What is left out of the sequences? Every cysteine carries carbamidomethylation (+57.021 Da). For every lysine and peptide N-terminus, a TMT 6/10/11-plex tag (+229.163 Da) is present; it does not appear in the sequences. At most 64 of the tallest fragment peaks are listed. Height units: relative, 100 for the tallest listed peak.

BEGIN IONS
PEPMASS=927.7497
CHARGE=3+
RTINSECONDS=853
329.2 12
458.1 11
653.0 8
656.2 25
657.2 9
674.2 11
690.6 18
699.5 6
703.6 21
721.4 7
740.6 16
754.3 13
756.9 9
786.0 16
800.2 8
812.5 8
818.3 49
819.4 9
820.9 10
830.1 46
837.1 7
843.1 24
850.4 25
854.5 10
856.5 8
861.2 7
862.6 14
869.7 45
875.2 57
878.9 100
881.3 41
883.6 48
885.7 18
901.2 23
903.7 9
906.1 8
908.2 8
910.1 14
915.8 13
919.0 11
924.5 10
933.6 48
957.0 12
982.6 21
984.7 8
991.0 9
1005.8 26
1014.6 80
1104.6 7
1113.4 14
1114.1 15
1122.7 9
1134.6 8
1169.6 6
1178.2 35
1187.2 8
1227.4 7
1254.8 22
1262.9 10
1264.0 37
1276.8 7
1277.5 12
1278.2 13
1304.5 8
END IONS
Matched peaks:
- y6, 754.3
- y7, 869.7
- y14 2+, 982.6
- y16 2+, 1104.6
- b5, 703.6
- b8 2+, 653.0
- b9 2+, 721.4
- b12 2+, 878.9
- b14 2+, 1014.6
- b17 2+, 1227.4
- b19 2+, 1304.5
- y9-H3PO4, 984.7
- y12-H3PO4 2+, 690.6
- y14-H3PO4 2+, 933.6
- y18-H3PO4 2+, 1134.6
- b14-H2O 2+, 1005.8
- b17-H3PO4 2+, 1178.2
- a8, 1276.8
- b10 2+ or b17-H3PO4 3+, 786.0
Top hit: GESAEDKEHEEGRDS[+79.9663]EEGPR, probability 99%
Elemental formula: C103[13C]8H176N31[15N]2O48P
Monoisotopic mass: 2780.2292 Da
Precursor error: -0.7 ppm
Intensity explained: 39%
Source protein: Hepatoma-derived growth factor-related protein 2 (HDGFL2, Q7Z4V5)
Species: Homo sapiens
Neutral mass: 2780.227 Da
Residues whose order the peaks leave open: G1-A4, K7-E8, E10-G12, S15-E17, G18-P19

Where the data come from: organism=Homo sapiens. Sample details: strain: HEK293T; material: cells; extract: phosphopeptide enrichment (Fe-NTA); fraction: 1. Digestion: trypsin. Recorded with CID fragmentation (instrument: Orbitrap Fusion Lumos). Fragment tolerance: 0.5 m/z.